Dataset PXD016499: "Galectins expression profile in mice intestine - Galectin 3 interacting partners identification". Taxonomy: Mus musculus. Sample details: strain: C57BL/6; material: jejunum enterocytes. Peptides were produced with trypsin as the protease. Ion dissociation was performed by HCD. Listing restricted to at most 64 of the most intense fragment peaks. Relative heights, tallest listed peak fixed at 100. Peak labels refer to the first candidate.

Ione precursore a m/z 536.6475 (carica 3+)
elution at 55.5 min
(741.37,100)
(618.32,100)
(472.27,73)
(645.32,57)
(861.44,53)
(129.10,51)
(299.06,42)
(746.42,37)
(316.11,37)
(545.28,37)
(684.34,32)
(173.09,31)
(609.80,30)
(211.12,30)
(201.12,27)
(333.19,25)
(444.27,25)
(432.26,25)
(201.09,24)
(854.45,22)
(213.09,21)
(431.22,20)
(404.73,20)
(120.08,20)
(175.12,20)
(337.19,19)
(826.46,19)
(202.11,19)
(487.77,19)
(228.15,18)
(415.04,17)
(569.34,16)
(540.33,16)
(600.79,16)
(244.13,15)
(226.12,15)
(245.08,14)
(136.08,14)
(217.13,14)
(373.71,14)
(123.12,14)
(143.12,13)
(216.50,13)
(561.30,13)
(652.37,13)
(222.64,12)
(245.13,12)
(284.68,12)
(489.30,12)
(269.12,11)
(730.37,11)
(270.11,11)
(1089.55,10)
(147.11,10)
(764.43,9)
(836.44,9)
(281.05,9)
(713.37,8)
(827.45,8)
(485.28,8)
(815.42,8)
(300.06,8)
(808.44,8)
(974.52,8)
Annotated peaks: {"129.10": "y1-H2O+", "746.42": "y6-H2O+", "120.08": "b2-NH3++", "487.77": "b8-NH3++", "569.34": "b5+", "373.71": "y6-H2O++", "489.30": "y4+", "147.11": "y1+", "764.43": "y6+"}
Proposed peptide: RVELAKFFQTQIK (high)
Mods: none; Molecular formula: C75H122N20O19; Monoisotopic mass: 1606.9195 Da; Error: +0.7 ppm; Intensity explained: 13%; Backbone bonds with an ion: 4 of 12; Neutral mass: 1606.921 Da; Residues whose order the peaks leave open: R1-A5, K6-F7, F8-Q9, T10-I12
Likely also present: ARPFPDGLAEDIDKGEVSAR/4 at m/z 536.53, with y1+ 175.12, b2+ 228.15, y3+ 333.19, y4+ 432.26, b4+ 472.27, y5+ 561.30, y6+ 618.32, b6+ 684.34, b7+ 741.37, b8+ 854.45, y8+ 861.44, y10+ 1089.55